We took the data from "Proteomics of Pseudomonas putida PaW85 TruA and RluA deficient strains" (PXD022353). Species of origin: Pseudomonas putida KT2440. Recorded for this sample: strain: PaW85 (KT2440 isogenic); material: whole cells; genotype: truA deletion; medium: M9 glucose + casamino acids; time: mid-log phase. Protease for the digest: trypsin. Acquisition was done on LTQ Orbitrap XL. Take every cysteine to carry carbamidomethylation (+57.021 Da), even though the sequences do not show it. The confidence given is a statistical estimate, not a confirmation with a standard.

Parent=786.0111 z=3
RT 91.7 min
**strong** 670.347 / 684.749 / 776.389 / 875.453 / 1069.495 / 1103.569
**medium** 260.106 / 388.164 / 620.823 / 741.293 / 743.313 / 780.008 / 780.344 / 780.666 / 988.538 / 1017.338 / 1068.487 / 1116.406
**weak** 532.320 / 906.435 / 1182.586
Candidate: MGGTHEECDVHDIVEDTQRK (90%)
Modifications: only the fixed ones; Molecular formula: C94H150N30O37S2; Monoisotopic mass: 2355.0220 Da; Error: -4.4 ppm; Explained intensity: 77%; Bonds covered: 7 of 19; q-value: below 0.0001; Source protein: Glyoxalase (elbB, Q88CG1); Protein positions: 169-188; Species: Pseudomonas putida
Ions assigned: y4 532.320, y10^2 620.823, y11^2 670.347, b12^2 684.749, b13^2 741.293, y6 776.389, precursor-H2O^3 780.008, precursor-NH3^3 780.344, y7 875.453, y8 988.538, b9 1017.338, y9 1103.569, b10 1116.406